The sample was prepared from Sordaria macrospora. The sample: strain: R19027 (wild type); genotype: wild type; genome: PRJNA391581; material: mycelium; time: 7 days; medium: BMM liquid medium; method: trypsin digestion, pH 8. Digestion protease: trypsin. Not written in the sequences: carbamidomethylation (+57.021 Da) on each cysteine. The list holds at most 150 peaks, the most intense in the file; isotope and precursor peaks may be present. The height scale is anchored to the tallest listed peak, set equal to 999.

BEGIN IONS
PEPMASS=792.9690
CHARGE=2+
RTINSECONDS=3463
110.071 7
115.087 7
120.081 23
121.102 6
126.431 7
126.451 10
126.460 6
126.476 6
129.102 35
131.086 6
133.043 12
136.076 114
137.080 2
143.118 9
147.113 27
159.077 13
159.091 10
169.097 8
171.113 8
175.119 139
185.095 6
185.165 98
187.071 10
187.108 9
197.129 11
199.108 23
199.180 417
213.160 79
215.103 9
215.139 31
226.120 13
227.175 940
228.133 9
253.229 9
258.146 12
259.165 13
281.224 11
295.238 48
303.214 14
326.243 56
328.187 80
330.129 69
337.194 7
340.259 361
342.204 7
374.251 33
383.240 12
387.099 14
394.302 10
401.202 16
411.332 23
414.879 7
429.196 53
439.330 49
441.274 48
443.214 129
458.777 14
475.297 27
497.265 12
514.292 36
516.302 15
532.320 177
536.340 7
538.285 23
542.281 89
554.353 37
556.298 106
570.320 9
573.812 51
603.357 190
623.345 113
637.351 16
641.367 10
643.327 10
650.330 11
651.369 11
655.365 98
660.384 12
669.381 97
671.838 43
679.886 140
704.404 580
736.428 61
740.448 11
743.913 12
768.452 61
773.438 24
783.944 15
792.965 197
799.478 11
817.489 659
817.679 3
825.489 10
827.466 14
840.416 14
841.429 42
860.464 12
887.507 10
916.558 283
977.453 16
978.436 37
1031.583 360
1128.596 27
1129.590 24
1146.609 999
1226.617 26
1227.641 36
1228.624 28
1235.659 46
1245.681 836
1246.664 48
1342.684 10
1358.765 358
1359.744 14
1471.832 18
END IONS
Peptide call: ILIVDDVITAGTAKR
Estimated confidence: high
Not ruled out: n/a
Modified residues: none
Chemical formula: C70H125N19O22
Calculated mass: 1583.9247 Da
Mass error: -0.8 ppm
Matched intensity: 85%
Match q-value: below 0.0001
Neutral mass: 1583.923 Da
Assigned peaks:
| m/z | ion |
|---|---|
| 175.119 | y1 |
| 303.214 | y2 |
| 374.251 | y3 |
| 475.297 | y4 |
| 532.320 | y5 |
| 603.357 | y6 |
| 704.404 | y7 |
| 817.489 | y8 |
| 916.558 | y9 |
| 458.777 | y9 2+ |
| 1031.583 | y10 |
| 516.302 | y10 2+ |
| 1146.609 | y11 |
| 573.812 | y11 2+ |
| 1245.681 | y12 |
| 623.345 | y12 2+ |
| 1358.765 | y13 |
| 679.886 | y13 2+ |
| 736.428 | y14 2+ |
| 227.175 | b2 |
| 340.259 | b3 |
| 439.330 | b4 |
| 554.353 | b5 |
| 669.381 | b6 |
| 768.452 | b7 |
| 799.478 | y8-H2O |
| 1128.596 | y11-H2O |
| 536.340 | b5-H2O |
| 651.369 | b6-H2O |
| 199.180 | a2 |
| 411.332 | a4 |
| 792.965 | precursor 2+ |
| 159.077 | int. GT |
| 185.165 | int. IV-CO |
| 187.108 | int. VD-CO |
| 197.129 | int. IT-H2O |
| 213.160 | int. IV |
| 215.103 | int. VD |
| 215.139 | int. IT |
| 326.243 | int. LIV |
| 328.187 | int. IVD |
| 330.129 | int. VDD |
| 429.196 | int. VDDV |
| 441.274 | int. LIVD |
| 443.214 | int. IVDD |
| 1129.590 | y11-H2O 13C |